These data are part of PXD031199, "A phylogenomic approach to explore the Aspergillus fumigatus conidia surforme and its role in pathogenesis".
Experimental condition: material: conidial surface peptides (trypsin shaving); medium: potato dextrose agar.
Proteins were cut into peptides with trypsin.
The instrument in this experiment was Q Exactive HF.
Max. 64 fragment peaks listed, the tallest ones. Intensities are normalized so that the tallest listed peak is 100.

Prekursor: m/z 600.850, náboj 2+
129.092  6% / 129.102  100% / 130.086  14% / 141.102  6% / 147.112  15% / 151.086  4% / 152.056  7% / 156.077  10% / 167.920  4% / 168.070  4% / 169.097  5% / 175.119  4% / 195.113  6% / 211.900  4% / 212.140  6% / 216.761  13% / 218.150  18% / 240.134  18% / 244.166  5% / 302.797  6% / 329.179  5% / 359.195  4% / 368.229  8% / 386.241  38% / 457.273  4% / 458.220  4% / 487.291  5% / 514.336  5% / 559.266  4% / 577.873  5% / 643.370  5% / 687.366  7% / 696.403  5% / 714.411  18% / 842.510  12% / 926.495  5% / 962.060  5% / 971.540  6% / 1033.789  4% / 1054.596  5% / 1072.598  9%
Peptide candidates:
1) KTEKAEKPAAK, probability 99%
PTMs: none; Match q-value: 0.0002; Order not fixed by the main ion series: P8-A9
Identified fragments:
y1: 147.112
y2: 218.150
y4: 386.241
y5: 514.336
y6: 643.370
y7: 714.411
y8: 842.510
y9: 971.540
y10: 1072.598
b3: 359.195
b4: 487.291
b6: 687.366
b10: 1054.596
y1-H2O: 129.102
y1-NH3: 130.086
y4-H2O: 368.229
y7-H2O: 696.403
b2-H2O: 212.140
int(PA-CO): 141.102
int(PA): 169.097
int(PAA): 240.134
int(EKA): 329.179